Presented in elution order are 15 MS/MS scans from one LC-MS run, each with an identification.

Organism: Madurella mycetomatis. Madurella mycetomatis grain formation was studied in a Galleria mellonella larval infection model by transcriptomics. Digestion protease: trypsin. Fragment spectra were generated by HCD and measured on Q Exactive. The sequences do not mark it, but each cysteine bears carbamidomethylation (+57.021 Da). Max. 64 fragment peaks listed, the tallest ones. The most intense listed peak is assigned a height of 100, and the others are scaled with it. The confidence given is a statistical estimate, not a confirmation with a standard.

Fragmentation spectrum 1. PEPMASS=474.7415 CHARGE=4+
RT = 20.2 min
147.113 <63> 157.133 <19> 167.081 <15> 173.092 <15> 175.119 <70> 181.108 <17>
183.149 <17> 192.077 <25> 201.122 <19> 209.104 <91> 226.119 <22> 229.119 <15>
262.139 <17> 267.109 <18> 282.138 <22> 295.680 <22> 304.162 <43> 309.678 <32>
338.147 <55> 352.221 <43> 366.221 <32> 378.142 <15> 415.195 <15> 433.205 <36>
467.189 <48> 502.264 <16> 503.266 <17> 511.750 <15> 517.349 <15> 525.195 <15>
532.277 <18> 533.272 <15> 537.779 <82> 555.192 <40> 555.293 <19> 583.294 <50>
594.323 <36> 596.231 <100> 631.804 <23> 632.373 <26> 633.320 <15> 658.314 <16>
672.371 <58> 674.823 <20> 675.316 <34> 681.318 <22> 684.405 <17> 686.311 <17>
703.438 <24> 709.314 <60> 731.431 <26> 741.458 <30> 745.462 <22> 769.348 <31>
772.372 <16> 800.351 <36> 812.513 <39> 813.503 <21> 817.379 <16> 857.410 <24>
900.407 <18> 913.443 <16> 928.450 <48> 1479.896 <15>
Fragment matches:
| m/z | ion |
|---|---|
| 147.113 | y1 |
| 502.264 | y8(2+) |
| 537.779 | y9(2+) |
| 594.323 | y10(2+) |
| 209.104 | b2 |
| 338.147 | b3 |
| 467.189 | b4 |
| 596.231 | b5 |
| 709.314 | b6 |
| 681.318 | b12-NH3(2+) |
| 181.108 | a2 |
| 415.195 | internal-ERE |
| 525.195 | internal-HEEE |
Best match: AHEEELLAAEREENKK (99%)
Theoretical neutral mass: 1894.9385 Da
Share of listed intensity explained: 32%
Bonds covered: 8 of 15
From protein: RWD domain-containing protein 1 (MMYC01_201021, A0A175WD74)
Residues the ladder does not order: A1-H2, A9-K15

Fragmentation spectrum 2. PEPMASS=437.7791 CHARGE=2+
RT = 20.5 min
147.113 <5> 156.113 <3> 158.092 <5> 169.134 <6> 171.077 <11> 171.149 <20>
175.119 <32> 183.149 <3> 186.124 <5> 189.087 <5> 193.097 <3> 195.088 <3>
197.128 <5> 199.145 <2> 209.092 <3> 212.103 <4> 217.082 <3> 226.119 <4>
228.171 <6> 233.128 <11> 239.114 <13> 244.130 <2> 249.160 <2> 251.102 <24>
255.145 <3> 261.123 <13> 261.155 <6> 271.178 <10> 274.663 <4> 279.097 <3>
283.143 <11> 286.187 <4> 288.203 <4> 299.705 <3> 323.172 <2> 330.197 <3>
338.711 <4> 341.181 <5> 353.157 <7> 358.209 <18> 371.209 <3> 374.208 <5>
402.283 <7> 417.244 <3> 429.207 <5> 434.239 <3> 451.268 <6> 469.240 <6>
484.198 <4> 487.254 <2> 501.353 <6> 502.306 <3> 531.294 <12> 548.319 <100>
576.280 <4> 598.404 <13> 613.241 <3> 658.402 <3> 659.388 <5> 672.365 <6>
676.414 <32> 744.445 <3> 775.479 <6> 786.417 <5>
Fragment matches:
| m/z | ion |
|---|---|
| 175.119 | y1 |
| 288.203 | y2 |
| 451.268 | y3 |
| 548.319 | y4 |
| 274.663 | y4(2+) |
| 676.414 | y5 |
| 338.711 | y5(2+) |
| 775.479 | y6 |
| 199.145 | b2 |
| 158.092 | y1-NH3 |
| 271.178 | y2-NH3 |
| 434.239 | y3-NH3 |
| 531.294 | y4-NH3 |
| 659.388 | y5-NH3 |
| 330.197 | y5-NH3(2+) |
| 171.149 | a2 |
| 228.171 | internal-VK |
| 233.128 | internal-PY-CO |
| 261.123 | internal-PY |
| 374.208 | internal-PYL |
| 502.306 | internal-KPYL |
Best match: VVKPYLR (99%)
Theoretical neutral mass: 873.5436 Da
Share of listed intensity explained: 55%
Bonds covered: 6 of 6
From protein: Mitochondrial peroxiredoxin PRX1 (MMYC01_202536, A0A175W8P5)
Residues the ladder does not order: none

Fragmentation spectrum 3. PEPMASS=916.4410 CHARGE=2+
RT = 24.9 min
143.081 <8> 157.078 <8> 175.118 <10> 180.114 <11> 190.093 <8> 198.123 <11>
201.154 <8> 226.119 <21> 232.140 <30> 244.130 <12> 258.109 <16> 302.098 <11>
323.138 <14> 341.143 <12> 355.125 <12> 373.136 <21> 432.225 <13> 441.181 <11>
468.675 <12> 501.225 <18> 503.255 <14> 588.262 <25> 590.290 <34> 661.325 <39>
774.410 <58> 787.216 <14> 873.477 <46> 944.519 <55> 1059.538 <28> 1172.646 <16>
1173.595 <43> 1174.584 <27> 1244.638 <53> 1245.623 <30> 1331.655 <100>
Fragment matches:
| m/z | ion |
|---|---|
| 175.118 | y1 |
| 232.140 | y2 |
| 432.225 | y4 |
| 503.255 | y5 |
| 590.290 | y6 |
| 661.325 | y7 |
| 774.410 | y8 |
| 873.477 | y9 |
| 944.519 | y10 |
| 1059.538 | y11 |
| 1173.595 | y12 |
| 1244.638 | y13 |
| 1331.655 | y14 |
| 143.081 | b2 |
| 258.109 | b3 |
| 373.136 | b4 |
| 501.225 | b5 |
| 588.262 | b6 |
| 355.125 | b4-H2O |
| 244.130 | internal-DK |
| 302.098 | internal-ADD |
Best match: AADDKSANDAVLASAAEGR (99%)
Theoretical neutral mass: 1830.8708 Da
Share of listed intensity explained: 76%
Bonds covered: 16 of 18
From protein: Single-stranded TG1-3 DNA-binding protein (MMYC01_200135, A0A150ASG8)
Residues the ladder does not order: A16-E17

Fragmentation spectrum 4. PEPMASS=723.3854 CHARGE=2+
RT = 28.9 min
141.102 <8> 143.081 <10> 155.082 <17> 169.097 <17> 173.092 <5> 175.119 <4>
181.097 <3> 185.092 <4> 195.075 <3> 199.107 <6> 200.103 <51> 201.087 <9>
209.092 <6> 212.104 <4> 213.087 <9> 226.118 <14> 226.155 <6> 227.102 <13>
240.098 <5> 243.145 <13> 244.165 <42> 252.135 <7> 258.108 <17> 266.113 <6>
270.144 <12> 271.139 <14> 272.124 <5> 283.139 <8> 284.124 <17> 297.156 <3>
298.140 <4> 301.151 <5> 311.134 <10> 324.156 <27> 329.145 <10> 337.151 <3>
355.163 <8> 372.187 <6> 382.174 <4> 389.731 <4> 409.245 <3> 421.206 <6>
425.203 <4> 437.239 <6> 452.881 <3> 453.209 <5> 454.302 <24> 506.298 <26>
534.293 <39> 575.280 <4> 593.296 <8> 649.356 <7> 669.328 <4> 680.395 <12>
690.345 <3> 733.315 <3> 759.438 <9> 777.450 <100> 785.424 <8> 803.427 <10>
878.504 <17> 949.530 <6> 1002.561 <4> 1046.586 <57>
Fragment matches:
| m/z | ion |
|---|---|
| 244.165 | y2 |
| 454.302 | y4 |
| 680.395 | y6 |
| 777.450 | y7 |
| 878.504 | y8 |
| 949.530 | y9 |
| 1046.586 | y10 |
| 200.103 | b3 |
| 271.139 | b4 |
| 226.155 | y2-H2O |
| 759.438 | y7-H2O |
| 382.174 | b5-H2O |
| 243.145 | a4 |
| 141.102 | internal-PA-CO |
| 143.081 | internal-AA |
| 155.082 | internal-AT-H2O |
| 169.097 | internal-PA |
| 173.092 | internal-AT |
| 181.097 | internal-TP-H2O |
| 199.107 | internal-TP |
| 201.087 | internal-AE |
| 209.092 | internal-EP-H2O |
| 227.102 | internal-EP |
| 252.135 | internal-PAT-H2O |
| 270.144 | internal-PAT |
| 272.124 | internal-AAE |
| 298.140 | internal-AEP |
| 324.156 | internal-PPE |
| 421.206 | internal-PPEP |
| 425.203 | internal-TPPE |
| 437.239 | internal-PEPI |
| 534.293 | internal-PPEPI |
| 593.296 | internal-PATPPE |
Best match: GAAAEPATPPEPIPK (99%)
Theoretical neutral mass: 1444.7562 Da
Share of listed intensity explained: 72%
Bonds covered: 9 of 14
From protein: Lon protease homolog, mitochondrial (PIM1, A0A175W1N7)
Residues the ladder does not order: G1-A3, P10-E11, P12-I13, P14-K15

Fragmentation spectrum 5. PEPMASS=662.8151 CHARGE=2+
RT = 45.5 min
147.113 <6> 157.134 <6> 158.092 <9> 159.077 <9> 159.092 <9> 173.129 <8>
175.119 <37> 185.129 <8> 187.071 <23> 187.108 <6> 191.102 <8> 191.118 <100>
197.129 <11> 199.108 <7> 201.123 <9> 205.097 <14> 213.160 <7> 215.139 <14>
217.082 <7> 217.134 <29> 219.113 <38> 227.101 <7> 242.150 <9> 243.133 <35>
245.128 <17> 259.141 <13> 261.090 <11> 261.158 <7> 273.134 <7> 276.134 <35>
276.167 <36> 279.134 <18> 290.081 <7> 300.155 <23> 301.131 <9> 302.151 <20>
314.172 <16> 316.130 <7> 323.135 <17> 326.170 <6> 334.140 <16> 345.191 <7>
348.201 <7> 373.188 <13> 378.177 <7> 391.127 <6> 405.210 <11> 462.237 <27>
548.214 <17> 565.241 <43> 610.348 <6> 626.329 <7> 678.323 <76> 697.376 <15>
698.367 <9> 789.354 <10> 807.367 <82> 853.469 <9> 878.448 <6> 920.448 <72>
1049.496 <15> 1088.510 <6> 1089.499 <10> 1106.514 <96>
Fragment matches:
| m/z | ion |
|---|---|
| 175.119 | y1 |
| 276.167 | y2 |
| 405.210 | y3 |
| 565.241 | y4 |
| 678.323 | y5 |
| 807.367 | y6 |
| 920.448 | y7 |
| 1049.496 | y8 |
| 1106.514 | y9 |
| 219.113 | b2 |
| 276.134 | b3 |
| 158.092 | y1-NH3 |
| 259.141 | y2-NH3 |
| 548.214 | y4-NH3 |
| 789.354 | y6-H2O |
| 1088.510 | y9-H2O |
| 1089.499 | y9-NH3 |
| 191.118 | a2 |
| 159.077 | internal-GE-CO |
| 187.071 | internal-GE |
| 205.097 | internal-FG |
| 215.139 | internal-EL-CO |
| 243.133 | internal-EL |
| 290.081 | internal-CE |
| 300.155 | internal-GEL |
| 316.130 | internal-FGE-H2O |
| 334.140 | internal-FGE |
| 391.127 | internal-CET |
Best match: AFGELELCETR (99%)
Theoretical neutral mass: 1323.6129 Da
Share of listed intensity explained: 70%
Bonds covered: 9 of 10
From protein: Elongation factor 1-gamma (MMYC01_210205, A0A175VPX8)
Residues the ladder does not order: A1-F2

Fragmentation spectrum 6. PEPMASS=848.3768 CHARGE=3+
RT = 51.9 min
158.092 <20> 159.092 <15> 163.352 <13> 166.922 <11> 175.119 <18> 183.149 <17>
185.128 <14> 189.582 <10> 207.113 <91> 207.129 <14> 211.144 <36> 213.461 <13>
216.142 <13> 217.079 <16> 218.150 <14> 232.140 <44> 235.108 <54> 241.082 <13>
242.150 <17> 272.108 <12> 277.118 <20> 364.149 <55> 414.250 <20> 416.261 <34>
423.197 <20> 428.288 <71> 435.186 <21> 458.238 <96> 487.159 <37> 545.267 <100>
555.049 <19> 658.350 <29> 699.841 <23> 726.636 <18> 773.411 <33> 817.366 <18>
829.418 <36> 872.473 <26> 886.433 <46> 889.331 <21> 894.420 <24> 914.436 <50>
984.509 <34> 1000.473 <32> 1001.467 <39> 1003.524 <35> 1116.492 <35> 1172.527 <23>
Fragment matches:
| m/z | ion |
|---|---|
| 175.119 | y1 |
| 232.140 | y2 |
| 458.238 | y4 |
| 545.267 | y5 |
| 658.350 | y6 |
| 829.418 | y8 |
| 886.433 | y9 |
| 1000.473 | y10 |
| 414.250 | b3 |
| 894.420 | b7 |
| 158.092 | y1-NH3 |
| 211.144 | b2-NH3 |
| 159.092 | immonium W |
Best match: KVWMGEYFEEDENGGNLSPEGR (90%)
Theoretical neutral mass: 2542.1071 Da
Share of listed intensity explained: 35%
Bonds covered: 10 of 21
From protein: Phosphoketolase (MMYC01_203840, A0A175WAV5)
Residues the ladder does not order: K1-W3, M4-Y7, F8-E12, G15-N16, P19-E20

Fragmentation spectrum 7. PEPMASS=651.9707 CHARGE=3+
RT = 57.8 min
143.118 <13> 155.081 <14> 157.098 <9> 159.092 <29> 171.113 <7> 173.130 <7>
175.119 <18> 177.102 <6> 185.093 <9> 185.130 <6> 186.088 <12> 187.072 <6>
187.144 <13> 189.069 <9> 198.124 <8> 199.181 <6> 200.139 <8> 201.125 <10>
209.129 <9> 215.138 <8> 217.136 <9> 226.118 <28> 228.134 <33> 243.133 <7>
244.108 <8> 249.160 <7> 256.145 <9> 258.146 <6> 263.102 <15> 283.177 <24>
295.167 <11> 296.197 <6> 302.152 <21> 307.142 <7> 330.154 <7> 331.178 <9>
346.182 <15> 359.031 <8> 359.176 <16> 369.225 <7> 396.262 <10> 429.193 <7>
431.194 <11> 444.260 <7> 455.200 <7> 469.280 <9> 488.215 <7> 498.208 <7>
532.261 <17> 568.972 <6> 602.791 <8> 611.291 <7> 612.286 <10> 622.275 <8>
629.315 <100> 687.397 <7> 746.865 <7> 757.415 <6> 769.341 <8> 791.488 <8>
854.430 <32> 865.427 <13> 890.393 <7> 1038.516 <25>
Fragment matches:
| m/z | ion |
|---|---|
| 175.119 | y1 |
| 346.182 | y3 |
| 532.261 | y4 |
| 629.315 | y5 |
| 854.430 | y7 |
| 1038.516 | y9 |
| 429.193 | b5 |
| 612.286 | y5-NH3 |
| 622.275 | b8-H2O |
| 769.341 | b9-H2O |
| 226.118 | internal-AGP |
| 302.152 | internal-PGF |
| 431.194 | internal-PGFE |
| 159.092 | immonium W |
Best match: GGGWAGPGFEPSPQPWGNR (90%)
Theoretical neutral mass: 1952.8918 Da
Share of listed intensity explained: 41%
Bonds covered: 7 of 18
From protein: ATP-dependent RNA helicase DED1 (MMYC01_206606, A0A175VY85)
Residues the ladder does not order: G1-A5, G6-E10, P11-S12, P13-Q14, G17-N18

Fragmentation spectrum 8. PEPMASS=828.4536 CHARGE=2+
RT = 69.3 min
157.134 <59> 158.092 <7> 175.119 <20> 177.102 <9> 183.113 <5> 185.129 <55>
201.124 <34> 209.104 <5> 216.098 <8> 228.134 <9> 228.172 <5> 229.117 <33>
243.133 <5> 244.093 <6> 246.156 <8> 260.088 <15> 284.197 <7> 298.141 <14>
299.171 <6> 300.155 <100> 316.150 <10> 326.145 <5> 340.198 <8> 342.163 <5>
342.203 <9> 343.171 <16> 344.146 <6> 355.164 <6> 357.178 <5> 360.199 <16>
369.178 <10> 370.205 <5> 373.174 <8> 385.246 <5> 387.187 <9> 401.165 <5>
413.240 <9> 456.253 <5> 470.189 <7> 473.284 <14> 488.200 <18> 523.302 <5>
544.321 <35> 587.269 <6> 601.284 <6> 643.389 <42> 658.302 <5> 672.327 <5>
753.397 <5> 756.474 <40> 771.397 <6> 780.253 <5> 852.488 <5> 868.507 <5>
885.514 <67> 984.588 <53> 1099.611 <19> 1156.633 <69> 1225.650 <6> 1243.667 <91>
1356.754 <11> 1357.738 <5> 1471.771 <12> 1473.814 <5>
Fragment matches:
| m/z | ion |
|---|---|
| 175.119 | y1 |
| 246.156 | y2 |
| 360.199 | y3 |
| 473.284 | y4 |
| 544.321 | y5 |
| 643.389 | y6 |
| 756.474 | y7 |
| 885.514 | y8 |
| 984.588 | y9 |
| 1099.611 | y10 |
| 1156.633 | y11 |
| 1243.667 | y12 |
| 1356.754 | y13 |
| 1471.771 | y14 |
| 185.129 | b2 |
| 300.155 | b3 |
| 413.240 | b4 |
| 672.327 | b7 |
| 771.397 | b8 |
| 158.092 | y1-NH3 |
| 343.171 | y3-NH3 |
| 456.253 | y4-NH3 |
| 1225.650 | y12-H2O |
| 157.134 | a2 |
| 385.246 | a4 |
| 183.113 | internal-LS-H2O |
| 201.124 | internal-LS |
| 228.134 | internal-IN |
| 229.117 | internal-LD |
| 243.133 | internal-EI |
| 260.088 | internal-SGD |
| 284.197 | internal-IVA |
| 298.141 | internal-DLS-H2O |
| 299.171 | internal-AIN |
| 316.150 | internal-DLS |
| 342.203 | internal-LDL |
| 344.146 | internal-DVE |
| 373.174 | internal-DLSG |
| 401.165 | internal-GDVE |
Best match: ALDLSGDVEIVAINAR (99%)
Theoretical neutral mass: 1654.8890 Da
Share of listed intensity explained: 85%
Bonds covered: 14 of 15
From protein: protein disulfide-isomerase (MMYC01_202408, A0A175W890)
Residues the ladder does not order: A1-L2

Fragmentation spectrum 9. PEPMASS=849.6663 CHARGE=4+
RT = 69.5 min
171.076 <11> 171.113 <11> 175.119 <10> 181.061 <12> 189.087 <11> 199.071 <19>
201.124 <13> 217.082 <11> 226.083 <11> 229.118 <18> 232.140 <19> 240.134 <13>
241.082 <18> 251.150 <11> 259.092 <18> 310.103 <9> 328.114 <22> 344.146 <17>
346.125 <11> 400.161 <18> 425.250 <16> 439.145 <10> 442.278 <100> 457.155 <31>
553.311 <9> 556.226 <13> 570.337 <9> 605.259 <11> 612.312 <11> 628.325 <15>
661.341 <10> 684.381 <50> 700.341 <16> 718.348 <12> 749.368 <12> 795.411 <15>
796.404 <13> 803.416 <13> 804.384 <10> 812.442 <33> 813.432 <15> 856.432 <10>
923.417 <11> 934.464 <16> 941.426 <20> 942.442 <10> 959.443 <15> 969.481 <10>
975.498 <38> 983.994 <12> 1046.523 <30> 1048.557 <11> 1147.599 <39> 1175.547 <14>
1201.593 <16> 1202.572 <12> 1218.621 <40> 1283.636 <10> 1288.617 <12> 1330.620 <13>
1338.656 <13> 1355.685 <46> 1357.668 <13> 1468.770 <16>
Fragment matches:
| m/z | ion |
|---|---|
| 175.119 | y1 |
| 232.140 | y2 |
| 442.278 | y4 |
| 570.337 | y5 |
| 684.381 | y6 |
| 812.442 | y7 |
| 975.498 | y8 |
| 1147.599 | y10 |
| 1218.621 | y11 |
| 1355.685 | y12 |
| 1468.770 | y13 |
| 803.416 | y14(2+) |
| 934.464 | y16(2+) |
| 983.994 | y17(2+) |
| 217.082 | b2 |
| 346.125 | b3 |
| 959.443 | b8 |
| 425.250 | y4-NH3 |
| 553.311 | y5-NH3 |
| 795.411 | y7-NH3 |
| 1201.593 | y11-NH3 |
| 1338.656 | y12-NH3 |
| 199.071 | b2-H2O |
| 328.114 | b3-H2O |
| 457.155 | b4-H2O |
| 556.226 | b5-H2O |
| 941.426 | b8-H2O |
| 1202.572 | b21-NH3(2+) |
| 189.087 | a2 |
| 171.113 | internal-LG |
| 201.124 | internal-EV-CO |
| 229.118 | internal-EV |
| 241.082 | internal-EE-H2O |
| 251.150 | internal-HL |
| 259.092 | internal-EE |
| 400.161 | internal-FDH |
Best match: ESEEVEKQLEEVVFDHLHATAYQNQPLGR (99%)
Theoretical neutral mass: 3394.6430 Da
Share of listed intensity explained: 69%
Bonds covered: 17 of 28
From protein: mitochondrial processing peptidase (MMYC01_208510, A0A175VUV3)
Residues the ladder does not order: E1-S2, E4-Q8, L9-V12, F14-D15, T20-A21, P26-L27

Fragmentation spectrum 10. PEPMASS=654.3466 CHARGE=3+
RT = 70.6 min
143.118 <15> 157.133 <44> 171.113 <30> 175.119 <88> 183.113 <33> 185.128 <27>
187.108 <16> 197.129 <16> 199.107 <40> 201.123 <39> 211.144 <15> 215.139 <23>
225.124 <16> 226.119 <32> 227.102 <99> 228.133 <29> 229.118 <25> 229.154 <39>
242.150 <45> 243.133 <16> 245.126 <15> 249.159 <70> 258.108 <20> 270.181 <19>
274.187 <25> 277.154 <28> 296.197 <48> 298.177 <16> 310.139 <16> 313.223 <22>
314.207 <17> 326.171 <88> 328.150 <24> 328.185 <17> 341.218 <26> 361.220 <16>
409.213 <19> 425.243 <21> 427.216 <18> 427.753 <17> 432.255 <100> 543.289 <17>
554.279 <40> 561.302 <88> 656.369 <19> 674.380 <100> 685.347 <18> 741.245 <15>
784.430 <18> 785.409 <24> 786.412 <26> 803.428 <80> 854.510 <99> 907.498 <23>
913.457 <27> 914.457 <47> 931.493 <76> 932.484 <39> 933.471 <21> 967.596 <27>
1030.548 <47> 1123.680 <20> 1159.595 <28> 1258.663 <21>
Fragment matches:
| m/z | ion |
|---|---|
| 175.119 | y1 |
| 274.187 | y2 |
| 361.220 | y3 |
| 432.255 | y4 |
| 561.302 | y5 |
| 674.380 | y6 |
| 803.428 | y7 |
| 1159.595 | y10 |
| 1258.663 | y11 |
| 277.154 | b2 |
| 1030.548 | b9 |
| 543.289 | y5-H2O |
| 656.369 | y6-H2O |
| 785.409 | y7-H2O |
| 914.457 | y8-NH3 |
| 685.347 | b6-H2O |
| 784.430 | b7-H2O |
| 913.457 | b8-H2O |
| 249.159 | a2 |
| 171.113 | internal-TP-CO |
| 187.108 | internal-SV |
| 199.107 | internal-TP |
| 201.123 | internal-EV-CO |
| 215.139 | internal-EL-CO |
| 225.124 | internal-EL-H2O |
| 227.102 | internal-PE |
| 228.133 | internal-VQ |
| 229.118 | internal-EV |
| 243.133 | internal-EL |
| 258.108 | internal-QE |
| 310.139 | internal-TPE-H2O |
| 326.171 | internal-PEV |
| 328.150 | internal-TPE |
| 328.185 | internal-EVV |
| 425.243 | internal-PEVV |
| 427.216 | internal-TPEV |
| 554.279 | internal-PEVVE |
Best match: IYTPEVVEVQELEASVR (99%)
Theoretical neutral mass: 1960.0153 Da
Share of listed intensity explained: 64%
Bonds covered: 11 of 16
From protein: Deoxyuridine 5'-triphosphate nucleotidohydrolase (MMYC01_206080, A0A175W365)
Residues the ladder does not order: I1-Y2, T3-V6, E8-V9

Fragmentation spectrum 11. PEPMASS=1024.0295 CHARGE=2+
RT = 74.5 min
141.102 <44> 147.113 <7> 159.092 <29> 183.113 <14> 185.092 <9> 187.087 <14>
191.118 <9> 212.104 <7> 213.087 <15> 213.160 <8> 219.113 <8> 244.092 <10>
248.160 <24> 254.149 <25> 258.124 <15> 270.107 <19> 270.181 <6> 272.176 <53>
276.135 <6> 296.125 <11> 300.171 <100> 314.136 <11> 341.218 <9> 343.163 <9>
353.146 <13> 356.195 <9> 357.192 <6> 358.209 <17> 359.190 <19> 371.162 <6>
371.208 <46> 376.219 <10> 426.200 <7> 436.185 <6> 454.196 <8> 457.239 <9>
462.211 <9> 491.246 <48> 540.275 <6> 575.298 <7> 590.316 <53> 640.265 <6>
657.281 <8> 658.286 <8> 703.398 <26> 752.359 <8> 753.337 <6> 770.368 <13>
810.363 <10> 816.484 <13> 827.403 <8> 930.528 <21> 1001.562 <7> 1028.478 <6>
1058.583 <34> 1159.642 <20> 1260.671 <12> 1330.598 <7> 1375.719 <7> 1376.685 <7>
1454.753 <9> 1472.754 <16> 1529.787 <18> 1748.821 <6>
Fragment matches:
| m/z | ion |
|---|---|
| 147.113 | y1 |
| 248.160 | y2 |
| 376.219 | y3 |
| 491.246 | y4 |
| 590.316 | y5 |
| 703.398 | y6 |
| 816.484 | y7 |
| 930.528 | y8 |
| 1001.562 | y9 |
| 1058.583 | y10 |
| 1159.642 | y11 |
| 1260.671 | y12 |
| 1375.719 | y13 |
| 1472.754 | y14 |
| 1529.787 | y15 |
| 300.171 | b2 |
| 371.208 | b3 |
| 575.298 | b5 |
| 358.209 | y3-H2O |
| 359.190 | y3-NH3 |
| 1454.753 | y14-H2O |
| 1028.478 | b10-H2O |
| 272.176 | a2 |
| 185.092 | internal-PD-CO |
| 191.118 | internal-AF-CO |
| 213.087 | internal-PD |
| 213.160 | internal-IV |
| 219.113 | internal-AF |
| 244.092 | internal-DQ |
| 258.124 | internal-WA |
| 270.107 | internal-GPD |
| 276.135 | internal-AFG |
| 296.125 | internal-PDT-H2O |
| 314.136 | internal-PDT |
| 341.218 | internal-NLI |
| 343.163 | internal-VDQ |
| 356.195 | internal-GANL |
| 462.211 | internal-WAFG |
| 159.092 | immonium W |
Best match: IWAFGPDTTGANLIVDQTK (99%)
Theoretical neutral mass: 2046.0422 Da
Share of listed intensity explained: 75%
Bonds covered: 17 of 18
From protein: Elongation factor 2 (MMYC01_204380, A0A175W8E2)
Residues the ladder does not order: I1-W2

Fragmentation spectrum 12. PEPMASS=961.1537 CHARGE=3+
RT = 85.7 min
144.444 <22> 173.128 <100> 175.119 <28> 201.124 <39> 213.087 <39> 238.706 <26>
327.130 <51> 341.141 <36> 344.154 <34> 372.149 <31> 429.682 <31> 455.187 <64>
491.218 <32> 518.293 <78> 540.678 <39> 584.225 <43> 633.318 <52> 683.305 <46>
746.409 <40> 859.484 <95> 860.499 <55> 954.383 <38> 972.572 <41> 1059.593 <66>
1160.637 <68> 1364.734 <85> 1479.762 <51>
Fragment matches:
| m/z | ion |
|---|---|
| 175.119 | y1 |
| 518.293 | y4 |
| 633.318 | y5 |
| 746.409 | y6 |
| 859.484 | y7 |
| 972.572 | y8 |
| 1059.593 | y9 |
| 1160.637 | y10 |
| 1364.734 | y12 |
| 1479.762 | y13 |
| 201.124 | b2 |
| 173.128 | a2 |
| 213.087 | internal-PD |
| 327.130 | internal-PDN |
| 372.149 | internal-NQE |
| 455.187 | internal-PDNQ |
| 584.225 | internal-PDNQE |
Best match: TVPDNQEVYIDKDGFTSIIIDITER (90%)
Theoretical neutral mass: 2880.4393 Da
Share of listed intensity explained: 73%
Bonds covered: 11 of 24
From protein: Ran guanine nucleotide release factor (MMYC01_201345, A0A175WH52)
Residues the ladder does not order: T1-V2, P3-K12, G14-F15, I22-E24

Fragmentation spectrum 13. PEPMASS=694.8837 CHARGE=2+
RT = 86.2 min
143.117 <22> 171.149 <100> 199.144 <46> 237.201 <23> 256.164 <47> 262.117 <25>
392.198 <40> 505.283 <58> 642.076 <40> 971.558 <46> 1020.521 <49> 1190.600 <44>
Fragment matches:
| m/z | ion |
|---|---|
| 392.198 | y4 |
| 505.283 | y5 |
| 1020.521 | y9 |
| 199.144 | b2 |
| 256.164 | b3 |
| 171.149 | a2 |
Best match: VVGLTDWLLGGMK (90%)
Theoretical neutral mass: 1387.7534 Da
Share of listed intensity explained: 63%
Bonds covered: 5 of 12
From protein: Uncharacterized protein (MMYC01_200781, A0A175WGC4)
Residues the ladder does not order: T5-L8, G10-K13

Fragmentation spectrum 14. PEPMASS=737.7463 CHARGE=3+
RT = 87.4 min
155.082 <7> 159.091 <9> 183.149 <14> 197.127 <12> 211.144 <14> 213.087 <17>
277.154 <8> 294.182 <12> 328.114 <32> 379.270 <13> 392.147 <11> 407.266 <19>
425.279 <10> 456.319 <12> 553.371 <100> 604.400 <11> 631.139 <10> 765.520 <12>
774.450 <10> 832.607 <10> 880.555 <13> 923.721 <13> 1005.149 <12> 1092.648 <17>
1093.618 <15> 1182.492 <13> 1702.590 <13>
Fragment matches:
| m/z | ion |
|---|---|
| 456.319 | y4 |
| 553.371 | y5 |
| 765.520 | y7 |
| 880.555 | y8 |
| 1092.648 | y10 |
| 294.182 | internal-PPV |
| 328.114 | internal-PDD |
| 392.147 | internal-DFE |
| 407.266 | internal-VLPP |
Best match: YKDFELPLLPDDVLPPVIK (90%)
Theoretical neutral mass: 2210.2239 Da
Share of listed intensity explained: 52%
Bonds covered: 5 of 18
From protein: Uncharacterized protein (MMYC01_206147, A0A175W117)
Residues the ladder does not order: Y1-L9, P10-D11, V13-L14, P16-K19

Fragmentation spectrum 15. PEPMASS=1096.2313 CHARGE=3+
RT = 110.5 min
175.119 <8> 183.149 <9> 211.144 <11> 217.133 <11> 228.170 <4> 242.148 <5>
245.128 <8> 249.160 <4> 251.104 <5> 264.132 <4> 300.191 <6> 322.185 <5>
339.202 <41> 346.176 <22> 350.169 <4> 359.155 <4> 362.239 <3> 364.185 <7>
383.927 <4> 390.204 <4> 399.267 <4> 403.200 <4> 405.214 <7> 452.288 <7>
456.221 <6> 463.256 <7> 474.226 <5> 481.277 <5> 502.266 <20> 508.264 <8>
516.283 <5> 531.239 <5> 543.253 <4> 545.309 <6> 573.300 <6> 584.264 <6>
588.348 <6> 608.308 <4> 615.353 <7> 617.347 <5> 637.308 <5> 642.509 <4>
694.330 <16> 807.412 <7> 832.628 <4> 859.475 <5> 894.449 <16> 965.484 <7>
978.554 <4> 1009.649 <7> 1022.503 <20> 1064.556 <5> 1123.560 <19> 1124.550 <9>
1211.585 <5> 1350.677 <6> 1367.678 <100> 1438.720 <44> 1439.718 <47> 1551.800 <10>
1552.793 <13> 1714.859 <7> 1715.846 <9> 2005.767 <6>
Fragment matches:
| m/z | ion |
|---|---|
| 175.119 | y1 |
| 322.185 | y2 |
| 508.264 | y3 |
| 637.308 | y4 |
| 694.330 | y5 |
| 807.412 | y6 |
| 894.449 | y7 |
| 965.484 | y8 |
| 1022.503 | y9 |
| 1123.560 | y10 |
| 1367.678 | y12 |
| 1438.720 | y13 |
| 1551.800 | y14 |
| 1714.859 | y15 |
| 251.104 | b2 |
| 364.185 | b3 |
| 463.256 | b4 |
| 346.176 | b3-H2O |
| 615.353 | b6-H2O |
| 183.149 | internal-PL-CO |
| 211.144 | internal-PL |
| 217.133 | internal-PF-CO |
| 242.148 | internal-LQ |
| 245.128 | internal-PF |
| 300.191 | internal-SIV |
| 339.202 | internal-PLQ |
| 359.155 | internal-ASEA |
| 403.200 | internal-PFTG |
| 405.214 | internal-LQY |
| 502.266 | internal-PLQY |
| 1439.718 | y13 iso1 |
| 1552.793 | y14 iso1 |
Best match: YSIVVAATASEAAPLQYIAPFTGASIGEWFR (99%)
Theoretical neutral mass: 3285.6710 Da
Share of listed intensity explained: 76%
Bonds covered: 17 of 30
From protein: ATP synthase subunit alpha (MMYC01_208904, A0A175VRU2)
Residues the ladder does not order: Y1-S2, V5-Q16, P20-F21